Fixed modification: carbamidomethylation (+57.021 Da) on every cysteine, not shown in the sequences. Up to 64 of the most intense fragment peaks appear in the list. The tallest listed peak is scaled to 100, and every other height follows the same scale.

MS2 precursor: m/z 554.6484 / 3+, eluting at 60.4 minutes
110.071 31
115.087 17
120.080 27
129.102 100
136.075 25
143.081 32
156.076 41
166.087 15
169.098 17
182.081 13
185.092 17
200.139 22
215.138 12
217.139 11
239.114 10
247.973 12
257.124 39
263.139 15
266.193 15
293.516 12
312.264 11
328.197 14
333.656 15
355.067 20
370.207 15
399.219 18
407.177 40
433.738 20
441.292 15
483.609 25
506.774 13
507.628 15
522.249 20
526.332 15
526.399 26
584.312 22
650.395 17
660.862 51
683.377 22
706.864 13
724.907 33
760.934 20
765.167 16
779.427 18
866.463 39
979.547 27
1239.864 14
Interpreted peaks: y1 = 166.087; y5 = 650.395; y6 = 779.427; y7 = 866.463; y7^2 = 433.738; y8 = 979.547; y12^2 = 660.862; y13^2 = 724.907; y13^3 = 483.609; b2 = 143.081; b7 = 584.312; b8 = 683.377; b11^2 = 506.774; a2 = 115.087; internal AAKG = 328.197; imm(F) = 120.080
Shortlist:
  AAAKGQGVLSEKLRSF (confidence 0.99)
Modifications: none | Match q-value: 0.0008 | Source protein: Isoform 2 of Receptor expression-enhancing protein 2 (REEP2, Q9BRK0-2) | Specificity: one end was not made by the enzyme | Order taken from the database: G5-G7, K12-S15

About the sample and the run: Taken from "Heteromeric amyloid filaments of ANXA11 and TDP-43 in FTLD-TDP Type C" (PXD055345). The biological material was derived from Homo sapiens. Experimental condition: material: prefrontal cortex, sarkosyl-insoluble filament extract; clinical group: FTLD-TDP type C; extract: sarkosyl-insoluble, chymotrypsin digest; fraction: 5. Cleaved with chymotrypsin. Measured on Q Exactive Plus (HCD).